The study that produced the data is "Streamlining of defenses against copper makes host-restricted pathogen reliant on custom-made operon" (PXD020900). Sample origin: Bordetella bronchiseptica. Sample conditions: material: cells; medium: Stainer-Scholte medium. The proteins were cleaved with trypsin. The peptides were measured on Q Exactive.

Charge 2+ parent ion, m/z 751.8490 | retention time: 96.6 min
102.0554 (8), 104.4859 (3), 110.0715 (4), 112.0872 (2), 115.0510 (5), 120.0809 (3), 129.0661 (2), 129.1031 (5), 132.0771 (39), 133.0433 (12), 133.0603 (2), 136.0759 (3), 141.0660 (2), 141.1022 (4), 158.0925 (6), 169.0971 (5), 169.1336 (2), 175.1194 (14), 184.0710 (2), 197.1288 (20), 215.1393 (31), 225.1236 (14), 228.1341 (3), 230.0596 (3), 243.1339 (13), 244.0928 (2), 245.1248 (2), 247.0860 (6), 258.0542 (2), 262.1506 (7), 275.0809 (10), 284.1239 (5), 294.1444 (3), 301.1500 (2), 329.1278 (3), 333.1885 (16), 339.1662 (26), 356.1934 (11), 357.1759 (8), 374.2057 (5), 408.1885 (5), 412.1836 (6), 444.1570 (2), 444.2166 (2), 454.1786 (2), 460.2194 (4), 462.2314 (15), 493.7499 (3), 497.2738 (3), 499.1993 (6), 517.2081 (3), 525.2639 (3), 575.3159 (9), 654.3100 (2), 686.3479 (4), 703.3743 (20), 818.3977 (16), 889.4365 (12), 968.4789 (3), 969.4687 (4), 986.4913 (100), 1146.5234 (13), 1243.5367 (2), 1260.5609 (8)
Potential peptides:
1. ELNC(cam)PADQIEASR (0.99)
Mods: carbamidomethylation on C4
Monoisotopic mass: 1501.6831 Da
Precursor error: +0.2 ppm
Fragment ions:
175.12,y_1
262.15,y_2
333.19,y_3
462.23,y_4
575.32,y_5
703.37,y_6
818.40,y_7
889.44,y_8
986.49,y_9
493.75,y_9++
1146.52,y_10
1260.56,y_11
243.13,b_2
357.18,b_3
517.21,b_4
158.09,y_1-NH3
245.12,y_2-NH3
444.22,y_4-H2O
686.35,y_6-NH3
968.48,y_9-H2O
969.47,y_9-NH3
1243.54,y_11-NH3
225.12,b_2-H2O
339.17,b_3-H2O
499.20,b_4-H2O
102.06,a_1
215.14,a_2
141.10,int PA-CO
169.10,int PA
228.13,int LN
244.09,int DQ
247.09,int NC(cam)-CO
275.08,int NC(cam)
284.12,int PAD
329.13,int C(cam)PA
412.18,int PADQ
444.16,int C(cam)PAD
525.26,int PADQI
654.31,int PADQIE
112.09,imm(R-NH3)
133.04,imm(C(cam))